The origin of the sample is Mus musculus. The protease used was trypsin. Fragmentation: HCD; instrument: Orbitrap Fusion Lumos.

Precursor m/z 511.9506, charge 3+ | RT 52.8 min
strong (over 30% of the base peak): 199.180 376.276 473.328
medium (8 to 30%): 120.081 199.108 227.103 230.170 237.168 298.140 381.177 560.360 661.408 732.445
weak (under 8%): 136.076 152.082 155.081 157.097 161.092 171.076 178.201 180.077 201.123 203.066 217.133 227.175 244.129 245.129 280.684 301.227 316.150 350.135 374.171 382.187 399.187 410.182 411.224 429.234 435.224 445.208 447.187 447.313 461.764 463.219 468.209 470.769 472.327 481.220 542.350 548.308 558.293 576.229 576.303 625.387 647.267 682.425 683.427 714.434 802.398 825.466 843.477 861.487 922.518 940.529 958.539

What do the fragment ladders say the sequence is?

Precursor m/z 511.9506, charge 3+, neutral mass 1532.830 Da.

From a start of water plus a proton (19.018), the y ions read from the C-terminal end:
y1 376.276: +357.258 = K(+229.16)
y2 473.328: +97.052 = P
y3 560.360: +87.032 = S
y4 661.408: +101.048 = T
y5 732.445: +71.037 = A
y6 861.487: +129.042 = E
y7 958.539: +97.052 = P
Beyond the last y ion, up to the whole peptide (MH+): 575.30 = a stretch that the mass alone does not identify

b ions in order from the N-terminus, measured from a proton (1.007):
b2 227.175: +226.168 = tentatively L/I + L/I
b4 429.234: +202.059 = a gap (could be A + M, or D + S, in either order)
b5 576.303: +147.069 = F
b7 802.398: +226.095 = a gap (could be E + P, in either order)

So far the sequence reads <gap 226.168><gap 202.059>FPEATSPK(+229.16), with masses in place of the unread parts.

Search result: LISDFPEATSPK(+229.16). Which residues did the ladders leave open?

LI weighs 226.168, for the gap of 226.168.
SD weighs 202.059, for the gap of 202.059.
Calculated mass 1532.829 Da; observed 1532.830 Da.

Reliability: high, 99%
Peak assignments: 376.276 [y1], 473.328 [y2], 237.168 [y2(2+)], 560.360 [y3], 280.684 [y3(2+)], 661.408 [y4], 732.445 [y5], 861.487 [y6], 958.539 [y7], 227.175 [b2], 429.234 [b4], 576.303 [b5], 802.398 [b7], 542.350 [y3-H2O], 714.434 [y5-H2O], 843.477 [y6-H2O], 940.529 [y7-H2O], 470.769 [y7-H2O(2+)], 411.224 [b4-H2O], 558.293 [b5-H2O], 199.180 [a2], 548.308 [a5], 199.108 [int. PE-CO], 201.123 [int. IS], 203.066 [int. SD], 217.133 [int. FP-CO], 227.103 [int. PE], 245.129 [int. FP], 298.140 [int. PEA], 316.150 [int. ISD], 350.135 [int. SDF], 374.171 [int. FPE], 399.187 [int. PEAT], 445.208 [int. FPEA], 447.187 [int. SDFP], 463.219 [int. ISDF], 120.081 [imm. F], 230.170 [intact tag]